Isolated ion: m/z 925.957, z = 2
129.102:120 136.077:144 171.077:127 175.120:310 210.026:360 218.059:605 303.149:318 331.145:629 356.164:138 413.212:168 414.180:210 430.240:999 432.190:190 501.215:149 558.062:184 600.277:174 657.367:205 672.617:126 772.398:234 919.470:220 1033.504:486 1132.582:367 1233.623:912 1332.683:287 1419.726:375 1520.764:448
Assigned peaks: 175.12: y1 +R, 430.24: y4 +PSA, 657.37: y6 +QV, 772.40: y7 +D, 919.47: y8 +F, 1033.50: y9 +N, 1132.58: y10 +V, 1233.62: y11 +T, 1332.68: y12 +V, 1419.73: y13 +S, 1520.76: y14 +T, 218.06: b2 +C[+57.0215]G, 331.15: b3 +I, 432.19: b4 +T, 413.21: y4-NH3, 414.18: b4-H2O, 501.22: b5-H2O, 600.28: b6-H2O, 303.15: a3
Possible sequences:
- C[+57.0215]GITSVTVNFDQVPSAR (prob. 99%)
Calculated monoisotopic mass: 1849.8992 Da; Explained intensity: 86%; Cleavages seen: 12 of 16; Residues whose order the peaks leave open: C1-G2, Q12-V13, P14-A16

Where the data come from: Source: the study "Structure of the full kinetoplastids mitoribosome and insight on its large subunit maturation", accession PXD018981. Organisms in this study: Leishmania tarentolae and Trypanosoma cruzi cruzi. The experiment used Q Exactive as its mass spectrometer.